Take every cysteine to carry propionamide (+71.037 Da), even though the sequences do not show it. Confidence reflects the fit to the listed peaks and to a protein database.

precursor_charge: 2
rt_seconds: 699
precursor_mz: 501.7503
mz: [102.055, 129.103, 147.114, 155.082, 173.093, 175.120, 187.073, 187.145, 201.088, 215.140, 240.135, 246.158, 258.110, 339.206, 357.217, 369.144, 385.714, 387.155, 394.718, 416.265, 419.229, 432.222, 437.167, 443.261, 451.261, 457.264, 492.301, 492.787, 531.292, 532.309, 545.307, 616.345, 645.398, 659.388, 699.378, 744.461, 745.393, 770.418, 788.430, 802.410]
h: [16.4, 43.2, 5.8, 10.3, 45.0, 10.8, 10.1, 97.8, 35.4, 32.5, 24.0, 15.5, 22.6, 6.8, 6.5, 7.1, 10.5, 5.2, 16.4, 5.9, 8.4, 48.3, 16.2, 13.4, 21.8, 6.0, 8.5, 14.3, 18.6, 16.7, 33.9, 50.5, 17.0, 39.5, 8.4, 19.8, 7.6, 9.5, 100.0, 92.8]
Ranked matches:
1. AEGEAIGEAR, 0.99
Mods: none; Chemical formula: C40H67N13O17; Theoretical neutral mass: 1001.4778 Da; Bond coverage: 7 of 9; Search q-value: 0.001; Neutral mass: 1001.486 Da; Residues whose order the peaks leave open: A1-E2, G7-E8
What each peak is:
* 175.120 = y1
* 246.158 = y2
* 432.222 = y4
* 545.307 = y5
* 616.345 = y6
* 745.393 = y7
* 802.410 = y8
* 201.088 = b2
* 258.110 = b3
* 387.155 = b4
* 369.144 = b4-H2O
* 173.093 = a2
* 102.055 = imm(E)

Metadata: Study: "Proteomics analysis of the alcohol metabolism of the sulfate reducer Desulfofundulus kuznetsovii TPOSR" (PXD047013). Species sampled: Desulfofundulus sp. TPOSR. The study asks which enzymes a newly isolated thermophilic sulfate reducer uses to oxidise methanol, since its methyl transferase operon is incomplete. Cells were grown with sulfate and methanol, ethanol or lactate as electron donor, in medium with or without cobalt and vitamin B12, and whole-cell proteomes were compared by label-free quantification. Sample conditions: strain: TPOSR (DSM 110707); genome: GCF_011393055.1; material: cells; treatment: lactate (20 mM) as electron donor; time: mid-exponential phase. Proteins were subjected to digestion with trypsin. Setup: Orbitrap Exploris 480, HCD.